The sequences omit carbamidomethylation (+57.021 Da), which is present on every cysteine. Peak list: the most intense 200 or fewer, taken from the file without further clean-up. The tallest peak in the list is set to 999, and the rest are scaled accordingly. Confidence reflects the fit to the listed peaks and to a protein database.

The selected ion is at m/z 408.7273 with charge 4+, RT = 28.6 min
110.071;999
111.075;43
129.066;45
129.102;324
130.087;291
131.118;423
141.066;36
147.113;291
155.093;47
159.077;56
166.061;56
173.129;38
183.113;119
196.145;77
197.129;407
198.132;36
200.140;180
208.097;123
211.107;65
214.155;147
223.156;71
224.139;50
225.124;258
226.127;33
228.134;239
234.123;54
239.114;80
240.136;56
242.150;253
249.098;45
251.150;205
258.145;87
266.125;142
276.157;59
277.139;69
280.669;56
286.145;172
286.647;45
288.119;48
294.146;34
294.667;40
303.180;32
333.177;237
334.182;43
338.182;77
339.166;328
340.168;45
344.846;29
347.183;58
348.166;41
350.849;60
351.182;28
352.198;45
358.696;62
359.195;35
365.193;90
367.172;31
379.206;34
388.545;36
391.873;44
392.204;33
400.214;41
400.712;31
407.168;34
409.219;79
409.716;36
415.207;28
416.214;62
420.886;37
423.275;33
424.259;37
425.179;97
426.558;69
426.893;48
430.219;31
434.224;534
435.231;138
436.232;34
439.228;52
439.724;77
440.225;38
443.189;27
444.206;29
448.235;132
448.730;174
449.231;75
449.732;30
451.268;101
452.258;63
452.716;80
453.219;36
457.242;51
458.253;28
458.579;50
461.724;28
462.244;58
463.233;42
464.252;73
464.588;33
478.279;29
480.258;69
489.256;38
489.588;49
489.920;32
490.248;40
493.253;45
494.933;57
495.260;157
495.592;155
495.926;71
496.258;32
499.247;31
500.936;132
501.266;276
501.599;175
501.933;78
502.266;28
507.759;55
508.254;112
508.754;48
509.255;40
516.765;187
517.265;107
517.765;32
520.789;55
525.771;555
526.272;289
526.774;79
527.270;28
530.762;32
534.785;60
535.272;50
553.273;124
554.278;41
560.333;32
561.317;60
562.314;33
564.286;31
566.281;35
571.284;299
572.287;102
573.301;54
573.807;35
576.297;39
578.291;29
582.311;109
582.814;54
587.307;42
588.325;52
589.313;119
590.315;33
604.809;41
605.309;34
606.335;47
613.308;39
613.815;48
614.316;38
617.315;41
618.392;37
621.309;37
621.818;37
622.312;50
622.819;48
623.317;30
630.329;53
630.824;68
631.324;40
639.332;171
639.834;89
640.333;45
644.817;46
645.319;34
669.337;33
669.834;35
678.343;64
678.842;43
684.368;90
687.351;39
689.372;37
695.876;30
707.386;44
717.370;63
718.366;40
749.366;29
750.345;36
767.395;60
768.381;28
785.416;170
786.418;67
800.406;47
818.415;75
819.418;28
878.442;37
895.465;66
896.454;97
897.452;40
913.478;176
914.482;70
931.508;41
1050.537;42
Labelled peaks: 147.113 -> y_1; 276.157 -> y_2; 333.177 -> y_3; 434.224 -> y_4; 571.284 -> y_5; 286.145 -> y_5++; 684.368 -> y_6; 785.416 -> y_7; 913.478 -> y_8; 457.242 -> y_8++; 1050.537 -> y_9; 525.771 -> y_9++; 350.849 -> y_9+++; 582.311 -> y_10++; 388.545 -> y_10+++; 639.332 -> y_11++; 426.558 -> y_11+++; 695.876 -> y_12++; 464.252 -> y_12+++; 242.150 -> b_2; 129.102 -> y_1-H2O; 130.087 -> y_1-NH3; 258.145 -> y_2-H2O; 416.214 -> y_4-H2O; 553.273 -> y_5-H2O; 277.139 -> y_5-H2O++; 895.465 -> y_8-H2O; 896.454 -> y_8-NH3; 448.235 -> y_8-H2O++; 448.730 -> y_8-NH3++; 516.765 -> y_9-H2O++; 573.301 -> y_10-H2O++; 630.329 -> y_11-H2O++; 630.824 -> y_11-NH3++; 224.139 -> b_2-H2O; 225.124 -> b_2-NH3; 451.268 -> b_4-H2O; 931.508 -> b_8-NH3; 214.155 -> a_2; 141.066 -> int. TG-H2O; 159.077 -> int. TG; 200.140 -> int. LN-CO; 223.156 -> int. LH-CO; 228.134 -> int. LN; 239.114 -> int. HT; 251.150 -> int. LH; 266.125 -> int. HQ; 288.119 -> int. TGE; 352.198 -> int. TLH; 365.193 -> int. NLH; 367.172 -> int. HQT; 379.206 -> int. LHQ; 409.219 -> int. LHTG; 425.179 -> int. HTGE; 478.279 -> int. LNLH; 480.258 -> int. LHQT; 493.253 -> int. NLHQ; 110.071 -> imm. H; 111.075 -> imm. H M+1; 226.127 -> b_2-NH3 M+1; 286.647 -> y_5++ M+1; 334.182 -> y_3 M+1; 351.182 -> y_9+++ M+1; 426.893 -> y_11+++ M+1; 435.231 -> y_4 M+1; 436.232 -> y_4 M+2; 449.231 -> y_8-NH3++ M+1; 449.732 -> y_8-NH3++ M+2; 464.588 -> y_12+++ M+1; 517.265 -> y_9-H2O++ M+1; 517.765 -> y_9-H2O++ M+2; 526.272 -> y_9++ M+1; 526.774 -> y_9++ M+2; 554.278 -> y_5-H2O M+1; 572.287 -> y_5 M+1; 573.807 -> y_10-H2O++ M+1; 582.814 -> y_10++ M+1; 631.324 -> y_11-NH3++ M+1; 639.834 -> y_11++ M+1; 640.333 -> y_11++ M+2; 786.418 -> y_7 M+1; 897.452 -> y_8-NH3 M+1; 914.482 -> y_8 M+1
Candidate peptides:
1. LQLNLHQTLHTGEK, 99%
Modified residues: none
Share of listed intensity explained: 59%
Neutral mass: 1630.880 Da

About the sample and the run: The sample: run type: standard. The fragments were produced by HCD. Origin: chemical peptide synthesis.